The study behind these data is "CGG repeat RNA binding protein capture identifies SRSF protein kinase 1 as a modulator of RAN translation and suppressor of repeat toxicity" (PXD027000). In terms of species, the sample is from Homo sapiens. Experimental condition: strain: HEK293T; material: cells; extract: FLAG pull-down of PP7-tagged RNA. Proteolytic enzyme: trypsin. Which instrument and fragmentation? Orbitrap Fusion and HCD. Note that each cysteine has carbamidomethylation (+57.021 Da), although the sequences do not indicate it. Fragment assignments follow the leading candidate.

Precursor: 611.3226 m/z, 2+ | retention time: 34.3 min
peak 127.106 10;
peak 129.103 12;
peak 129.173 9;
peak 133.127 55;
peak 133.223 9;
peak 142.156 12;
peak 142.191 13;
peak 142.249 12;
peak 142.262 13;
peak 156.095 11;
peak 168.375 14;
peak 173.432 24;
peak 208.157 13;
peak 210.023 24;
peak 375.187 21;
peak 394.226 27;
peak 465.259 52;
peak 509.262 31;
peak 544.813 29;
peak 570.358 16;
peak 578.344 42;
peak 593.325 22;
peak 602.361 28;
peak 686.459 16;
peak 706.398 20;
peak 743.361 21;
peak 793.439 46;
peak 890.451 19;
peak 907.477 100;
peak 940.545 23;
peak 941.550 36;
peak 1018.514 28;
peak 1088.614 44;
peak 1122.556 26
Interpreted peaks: y1-18 (133.127), y3 (394.226), y4 (465.259), y9-18^2 (509.262), y5 (578.344), y6 (706.398), y7 (793.439), y8-17 (890.451), y8 (907.477), y9-17 (1018.514), y10 (1122.556)
Best hit: VSQNSQLANEK[+4.0251] (prob. 0.99)
Chemical formula: C49H80[2H]4N16O20 | Calculated monoisotopic mass: 1220.6299 Da | Matched intensity: 51% | Source protein: Rho-associated protein kinase 1 (ROCK1, Q13464) | Residues: 529-539 | Protein's organism: Homo sapiens | Precursor neutral mass: 1220.631 Da | Order not shown by the fragments: S2-Q3, N9-K11